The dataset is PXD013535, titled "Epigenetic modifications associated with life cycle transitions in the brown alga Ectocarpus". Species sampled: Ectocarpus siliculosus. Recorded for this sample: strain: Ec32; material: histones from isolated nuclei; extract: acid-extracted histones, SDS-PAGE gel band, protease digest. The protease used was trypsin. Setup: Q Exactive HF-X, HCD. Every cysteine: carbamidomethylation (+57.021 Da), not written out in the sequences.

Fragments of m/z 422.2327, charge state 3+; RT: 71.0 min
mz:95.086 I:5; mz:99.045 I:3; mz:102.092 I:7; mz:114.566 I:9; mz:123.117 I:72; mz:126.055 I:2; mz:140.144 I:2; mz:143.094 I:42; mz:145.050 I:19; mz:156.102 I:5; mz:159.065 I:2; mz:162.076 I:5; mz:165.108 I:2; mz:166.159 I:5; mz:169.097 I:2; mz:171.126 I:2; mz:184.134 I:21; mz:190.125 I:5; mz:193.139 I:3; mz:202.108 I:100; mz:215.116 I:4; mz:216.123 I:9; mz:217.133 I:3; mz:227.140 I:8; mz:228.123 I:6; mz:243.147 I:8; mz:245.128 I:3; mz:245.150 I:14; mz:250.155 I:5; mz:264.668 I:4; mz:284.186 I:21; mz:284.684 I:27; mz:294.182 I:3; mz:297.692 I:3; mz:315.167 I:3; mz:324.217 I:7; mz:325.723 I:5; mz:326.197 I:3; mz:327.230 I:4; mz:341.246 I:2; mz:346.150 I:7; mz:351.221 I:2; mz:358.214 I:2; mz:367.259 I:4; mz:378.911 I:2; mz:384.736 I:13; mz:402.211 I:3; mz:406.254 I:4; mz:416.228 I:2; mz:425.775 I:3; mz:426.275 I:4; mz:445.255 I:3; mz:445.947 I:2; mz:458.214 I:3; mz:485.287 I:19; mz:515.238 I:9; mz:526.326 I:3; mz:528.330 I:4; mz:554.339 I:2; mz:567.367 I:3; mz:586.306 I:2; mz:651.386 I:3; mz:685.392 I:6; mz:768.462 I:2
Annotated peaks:
y2 +FK 294.182
y4 +FI 554.339
y5 +P 651.386
y5++ 326.197
b3 +RWD 458.214
b4 +G 515.238
p-H2O+++ 416.228
Best hit: RWDGVPFIFK, probability 0.90
Modifications: none
Formula: C63H89N15O13
Monoisotopic mass: 1263.6764 Da
Matched intensity: 4%
Cleavages seen: 5 of 9
Observed mass: 1263.676 Da